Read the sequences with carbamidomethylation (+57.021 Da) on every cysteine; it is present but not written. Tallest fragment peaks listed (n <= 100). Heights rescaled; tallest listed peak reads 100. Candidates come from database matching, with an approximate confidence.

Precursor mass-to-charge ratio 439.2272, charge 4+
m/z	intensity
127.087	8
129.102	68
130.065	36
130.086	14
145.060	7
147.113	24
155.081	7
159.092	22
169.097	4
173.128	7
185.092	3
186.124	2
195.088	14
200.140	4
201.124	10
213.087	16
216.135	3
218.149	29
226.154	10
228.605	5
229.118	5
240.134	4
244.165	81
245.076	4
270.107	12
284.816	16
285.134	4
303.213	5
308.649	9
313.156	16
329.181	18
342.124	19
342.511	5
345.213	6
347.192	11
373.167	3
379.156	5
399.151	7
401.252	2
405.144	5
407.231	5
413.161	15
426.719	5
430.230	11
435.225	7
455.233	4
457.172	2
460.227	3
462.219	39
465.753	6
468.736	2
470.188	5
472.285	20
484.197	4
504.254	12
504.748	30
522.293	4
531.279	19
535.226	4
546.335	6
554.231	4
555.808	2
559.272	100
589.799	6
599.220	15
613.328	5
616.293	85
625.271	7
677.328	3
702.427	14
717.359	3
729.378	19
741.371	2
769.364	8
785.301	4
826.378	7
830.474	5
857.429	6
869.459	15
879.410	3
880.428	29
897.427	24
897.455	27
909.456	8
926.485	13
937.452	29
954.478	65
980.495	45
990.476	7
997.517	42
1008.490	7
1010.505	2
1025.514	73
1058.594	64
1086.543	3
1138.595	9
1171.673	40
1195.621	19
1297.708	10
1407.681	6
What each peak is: 147.113 (y1 +K); 218.149 (y2 +A); 347.192 (y3 +E); 462.219 (y4 +D); 559.272 (y5 +P); 616.293 (y6 +G); 308.649 (y6++); 729.378 (y7 +L); 857.429 (y9 +GA); 677.328 (y13++); 741.371 (y14++ +K); 186.124 (b2 +KG); 401.252 (b4 +SK); 613.328 (b6 +PD); 897.455 (b8 +FH); 954.478 (b9 +G); 1025.514 (b10 +A); 342.511 (b10+++); 1138.595 (b11 +L); 1195.621 (b12 +G); 129.102 (y1-H2O); 130.086 (y1-NH3); 200.140 (y2-H2O); 201.124 (y2-NH3); 329.181 (y3-H2O); 169.097 (b2-NH3); 880.428 (b8-NH3); 937.452 (b9-NH3); 468.736 (b9-H2O++); 1008.490 (b10-NH3); 504.254 (b10-H2O++); 504.748 (b10-NH3++); 589.799 (b12-NH3++); 869.459 (a8); 926.485 (a9); 997.517 (a10); 127.087 (int(GP-CO)); 145.060 (int(GS)); 155.081 (int(GP)); 185.092 (int(PD-CO)); 213.087 (int(PD)); 216.135 (int(SK)); 226.154 (int(KP)); 245.076 (int(DE)); 270.107 (int(GPD)); 285.134 (int(FH)); 399.151 (int(GPDE)); 625.271 (int(PDFHGA))
Best hit: KGSKPDFHGALGPDEAK
Confidence in the match: firm
PTMs: none; Formula: C77H120N22O25; Calculated monoisotopic mass: 1752.8795 Da; Share of listed intensity explained: 59%; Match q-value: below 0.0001; Measured neutral mass: 1752.880 Da; Order not fixed by the main ion series: K1-G2, P5-D6, F7-H8
Looks chimeric with: GHM[+15.9949]AADWTADPK, 3+, precursor 439.20. Ions: 195.088 (b2); 244.165 (y2); 342.124 (b3); 413.161 (b4); 430.230 (y4); 484.197 (b5); 531.279 (y5); 599.220 (b6); 717.359 (y6); 785.301 (b7)

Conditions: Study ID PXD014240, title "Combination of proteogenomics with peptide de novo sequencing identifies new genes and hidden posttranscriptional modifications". The sample analysed here came from Sordaria macrospora. Recorded for this sample: strain: R19027 (wild type); genotype: wild type; genome: PRJNA391581; material: mycelium; time: 7 days; medium: BMM liquid medium; method: trypsin digestion, pH 8. Protease for the digest: trypsin.